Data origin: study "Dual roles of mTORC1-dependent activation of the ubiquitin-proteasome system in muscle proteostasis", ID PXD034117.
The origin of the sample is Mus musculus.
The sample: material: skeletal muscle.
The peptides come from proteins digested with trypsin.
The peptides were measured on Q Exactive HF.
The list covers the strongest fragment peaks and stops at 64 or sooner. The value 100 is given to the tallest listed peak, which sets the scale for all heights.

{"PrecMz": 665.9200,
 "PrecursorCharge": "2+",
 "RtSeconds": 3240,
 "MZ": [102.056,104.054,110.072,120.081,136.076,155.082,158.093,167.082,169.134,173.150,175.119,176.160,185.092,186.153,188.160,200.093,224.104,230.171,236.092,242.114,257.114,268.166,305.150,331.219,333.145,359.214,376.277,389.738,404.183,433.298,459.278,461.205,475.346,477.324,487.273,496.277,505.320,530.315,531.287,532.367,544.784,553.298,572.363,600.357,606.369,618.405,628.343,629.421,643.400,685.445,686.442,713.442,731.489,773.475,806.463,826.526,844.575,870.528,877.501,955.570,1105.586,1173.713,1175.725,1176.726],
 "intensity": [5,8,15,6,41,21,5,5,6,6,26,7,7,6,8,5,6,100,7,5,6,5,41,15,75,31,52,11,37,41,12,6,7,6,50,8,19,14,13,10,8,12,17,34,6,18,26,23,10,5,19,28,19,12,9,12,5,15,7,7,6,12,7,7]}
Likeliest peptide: [TMT6plex]-EQILLQ[Deamidated]K[TMT6plex]
Confidence: moderate, 80%
Not ruled out: [TMT6plex]-EQIILEK[TMT6plex] (very low, 15%)
Another sequence also explains some of the peaks.
Measured neutral mass: 1329.825 Da
Ion assignments, taking the likeliest candidate:
| m/z | ion |
|---|---|
| 102.056 | immonium E |
| 230.171 | whole tag |
| 331.219 | a1 |
| 359.214 | b1 |
| 376.277 | y1 |
| 459.278 | a2 |
| 487.273 | b2 |
| 505.320 | y2 |
| 572.363 | a3 |
| 600.357 | b3 |
| 618.405 | y3 |
| 685.445 | a4 |
| 713.442 | b4 |
| 731.489 | y4 |
| 826.526 | b5 |
| 844.575 | y5 |
| 955.570 | b6 |